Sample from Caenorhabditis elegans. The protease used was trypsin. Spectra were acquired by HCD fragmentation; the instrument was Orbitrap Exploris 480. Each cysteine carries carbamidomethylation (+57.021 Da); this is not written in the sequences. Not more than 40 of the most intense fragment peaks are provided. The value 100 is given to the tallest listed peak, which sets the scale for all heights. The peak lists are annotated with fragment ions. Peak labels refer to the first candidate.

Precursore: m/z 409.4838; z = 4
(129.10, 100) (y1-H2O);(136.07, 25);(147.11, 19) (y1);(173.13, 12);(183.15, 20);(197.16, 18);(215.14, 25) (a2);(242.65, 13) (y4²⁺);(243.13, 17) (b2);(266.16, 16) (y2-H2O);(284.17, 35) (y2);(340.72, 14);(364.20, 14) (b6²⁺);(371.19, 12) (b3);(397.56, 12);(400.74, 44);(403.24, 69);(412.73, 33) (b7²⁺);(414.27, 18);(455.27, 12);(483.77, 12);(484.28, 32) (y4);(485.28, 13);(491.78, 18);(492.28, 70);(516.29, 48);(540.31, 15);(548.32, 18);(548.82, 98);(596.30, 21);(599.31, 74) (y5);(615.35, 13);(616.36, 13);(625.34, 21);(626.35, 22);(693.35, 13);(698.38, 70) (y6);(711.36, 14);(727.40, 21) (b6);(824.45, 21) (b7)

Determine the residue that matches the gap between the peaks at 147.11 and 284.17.
Measured gap 137.06 versus residue mass 137.06: a match to histidine (H).

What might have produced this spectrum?
IEQVKEPIVDSLHK 99%

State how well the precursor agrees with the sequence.
Computed m/z 409.4833, giving +1.3 ppm error.

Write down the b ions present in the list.
b2, b3, b6 and b7.